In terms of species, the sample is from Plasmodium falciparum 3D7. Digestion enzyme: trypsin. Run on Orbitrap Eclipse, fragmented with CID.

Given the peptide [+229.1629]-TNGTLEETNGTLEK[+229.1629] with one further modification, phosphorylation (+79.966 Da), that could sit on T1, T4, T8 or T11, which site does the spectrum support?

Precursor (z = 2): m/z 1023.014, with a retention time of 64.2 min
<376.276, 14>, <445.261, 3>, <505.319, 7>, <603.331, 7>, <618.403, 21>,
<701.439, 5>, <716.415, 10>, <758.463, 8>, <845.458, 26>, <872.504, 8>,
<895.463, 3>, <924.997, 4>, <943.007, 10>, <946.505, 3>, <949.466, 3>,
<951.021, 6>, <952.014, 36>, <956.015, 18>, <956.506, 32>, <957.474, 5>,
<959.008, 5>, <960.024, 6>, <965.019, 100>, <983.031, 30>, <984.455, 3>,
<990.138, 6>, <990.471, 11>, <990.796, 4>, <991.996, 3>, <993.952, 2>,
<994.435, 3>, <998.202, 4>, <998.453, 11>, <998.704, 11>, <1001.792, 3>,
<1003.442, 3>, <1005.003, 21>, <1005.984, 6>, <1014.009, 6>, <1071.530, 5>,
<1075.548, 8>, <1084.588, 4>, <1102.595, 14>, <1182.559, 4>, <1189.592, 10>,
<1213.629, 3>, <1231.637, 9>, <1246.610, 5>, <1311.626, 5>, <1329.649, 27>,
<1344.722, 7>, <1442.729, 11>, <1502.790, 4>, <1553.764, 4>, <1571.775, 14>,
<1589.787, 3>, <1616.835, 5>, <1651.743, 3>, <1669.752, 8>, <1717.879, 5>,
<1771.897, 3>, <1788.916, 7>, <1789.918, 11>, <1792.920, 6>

With the modification on T11 there is a fit to b8 at 1075.548, b9 at 1189.592 and b10 at 1246.610; with it on T8 there is not. The modification must be on T11, not on T4, to fit b5 at 716.415, b6 at 845.458 and b9 at 1189.592. b5 at 716.415, b6 at 845.458 and b9 at 1189.592 can be explained by T11 but not by T1. The modification is placed on T11, which gives [+229.1629]-TNGTLEETNGT[+79.9663]LEK[+229.1629].

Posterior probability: 99%
Explained peaks: y1 at 376.276, b2 at 445.261, y2 at 505.319, b4 at 603.331, y3 at 618.403, y4-H3PO4 at 701.439, b5 at 716.415, y5-H3PO4 at 758.463, b6 at 845.458, y6-H3PO4 at 872.504, b7-NH3 at 957.474, precursor-H2O 2+ at 1014.009, y7 at 1071.530, b8 at 1075.548, y8-H3PO4 at 1102.595, y8-H2O at 1182.559, b9 at 1189.592, y9-H3PO4 at 1231.637, b10 at 1246.610, b11-H3PO4 at 1329.649, y10-H3PO4 at 1344.722, b12-H3PO4 at 1442.729, y12-H3PO4 at 1502.790, b13-H3PO4 at 1571.775, y13-H3PO4 at 1616.835, b13-H2O at 1651.743, b13 at 1669.752